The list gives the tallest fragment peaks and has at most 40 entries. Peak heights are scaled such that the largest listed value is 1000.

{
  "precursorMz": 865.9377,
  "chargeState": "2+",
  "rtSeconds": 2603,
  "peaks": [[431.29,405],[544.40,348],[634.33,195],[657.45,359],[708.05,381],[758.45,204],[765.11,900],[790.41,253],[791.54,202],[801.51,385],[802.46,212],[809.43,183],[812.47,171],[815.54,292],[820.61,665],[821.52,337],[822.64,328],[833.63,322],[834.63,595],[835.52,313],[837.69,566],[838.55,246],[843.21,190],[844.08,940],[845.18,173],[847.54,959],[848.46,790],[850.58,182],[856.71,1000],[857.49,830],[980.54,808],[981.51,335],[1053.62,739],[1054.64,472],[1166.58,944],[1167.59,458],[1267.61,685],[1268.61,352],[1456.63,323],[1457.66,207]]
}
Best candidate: TTNFTWC(cam)YLLRQK, very strong
Calculated monoisotopic mass: 1729.8610 Da | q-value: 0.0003
Fragment matches: {"431.29": "y3", "544.40": "y4", "634.33": "y9^2+", "657.45": "y5", "708.05": "y10^2+", "765.11": "y11^2+", "815.54": "y12^2+", "820.61": "y6", "821.52": "y6 isotope", "856.71": "prec-18^2+", "980.54": "y7", "981.51": "y7 isotope", "1166.58": "y8", "1167.59": "y8 isotope", "1267.61": "y9", "1268.61": "y9 isotope", "1456.63": "b11", "1457.66": "b11 isotope"}

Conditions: Sample conditions: run type: standard; material: synthetic tryptic peptide pool. For these measurements the instrument was Orbitrap Fusion ETD and fragmentation was done by CID. Fragment masses are of low resolution, good to about 0.5 m/z. Source: synthetic peptides.